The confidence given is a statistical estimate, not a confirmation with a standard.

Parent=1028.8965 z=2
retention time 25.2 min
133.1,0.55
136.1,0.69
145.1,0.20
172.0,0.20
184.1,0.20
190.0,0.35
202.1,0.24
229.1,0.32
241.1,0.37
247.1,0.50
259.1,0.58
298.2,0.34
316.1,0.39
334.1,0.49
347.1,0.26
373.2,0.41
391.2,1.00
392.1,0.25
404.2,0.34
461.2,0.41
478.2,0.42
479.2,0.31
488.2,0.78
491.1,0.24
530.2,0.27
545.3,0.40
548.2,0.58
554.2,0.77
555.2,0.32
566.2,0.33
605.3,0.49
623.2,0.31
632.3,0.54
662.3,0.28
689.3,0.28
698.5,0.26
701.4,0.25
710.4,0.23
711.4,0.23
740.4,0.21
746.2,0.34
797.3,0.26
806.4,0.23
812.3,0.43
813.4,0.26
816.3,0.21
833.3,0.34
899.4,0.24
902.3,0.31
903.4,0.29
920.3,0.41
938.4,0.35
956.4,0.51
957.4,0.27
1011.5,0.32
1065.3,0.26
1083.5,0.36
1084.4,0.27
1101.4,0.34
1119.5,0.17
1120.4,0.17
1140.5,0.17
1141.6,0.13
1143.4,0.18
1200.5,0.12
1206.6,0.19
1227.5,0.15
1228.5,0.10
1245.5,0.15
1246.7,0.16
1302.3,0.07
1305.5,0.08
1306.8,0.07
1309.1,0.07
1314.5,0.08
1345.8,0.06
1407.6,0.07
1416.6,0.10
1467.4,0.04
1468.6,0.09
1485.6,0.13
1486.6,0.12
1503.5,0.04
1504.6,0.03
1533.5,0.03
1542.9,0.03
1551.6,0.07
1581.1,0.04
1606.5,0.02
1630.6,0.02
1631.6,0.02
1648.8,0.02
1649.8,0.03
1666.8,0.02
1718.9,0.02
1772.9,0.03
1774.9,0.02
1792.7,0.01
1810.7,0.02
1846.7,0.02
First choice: GGGGGGYGSGGSSYGSGGGSYGSGGGG
Confidence: 0.99
Formula: C81H113N27O37 | Calculated mass: 2055.7791 Da | Precursor mass error: -0.3 ppm | Share of listed intensity explained: 58% | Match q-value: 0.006 | Source protein: Keratin, type II cytoskeletal 1 (KRT1, P04264) | Location: 519-545 | Protein's organism: Homo sapiens | Precursor neutral mass: 2055.778 Da | Specificity: one end was not made by the enzyme
Annotation: {"y2": 133.1, "y3": 190.0, "y4": 247.1, "y5": 334.1, "y6": 391.2, "y7": 554.2, "y9": 698.5, "y11": 812.3, "y12": 899.4, "y13": 956.4, "y14": 1119.5, "y15": 1206.6, "y18": 1407.6, "y20": 1551.6, "b3": 172.0, "b4": 229.1, "b13": 938.4, "b14": 1101.4, "b16": 1245.5, "b19": 1416.6, "b20": 1503.5, "b21": 1666.8, "y5-18": 316.1, "y6-18": 373.2, "y20-18": 1533.5, "b7-18": 488.2, "b8-18": 545.3, "b9-18": 632.3, "b10-18": 689.3, "b12-18": 833.3, "b13-18": 920.3, "b14-18": 1083.5, "b15-18": 1140.5, "b16-18": 1227.5, "b20-18": 1485.6, "b21-18": 1648.8, "b23-18": 1792.7, "a7": 478.2, "imm(Y)": 136.1, "y6 iso1": 392.1, "y7 iso1": 555.2, "y11 iso1": 813.4, "y13 iso1": 957.4, "b14-18 iso1": 1084.4, "b15-18 iso1": 1141.6, "b16-18 iso1": 1228.5, "b20-18 iso1": 1486.6, "b20 iso1": 1504.6}

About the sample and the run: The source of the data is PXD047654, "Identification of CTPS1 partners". The sample is from Homo sapiens. Sample conditions: strain: HEK293T; material: cells; extract: GFP-Trap immunoprecipitate, on-bead tryptic digest. The proteins underwent trypsin digestion. The peptide ions were fragmented by HCD; the mass spectrometer was Orbitrap Fusion. Expect fragment mass errors of up to 0.5 m/z.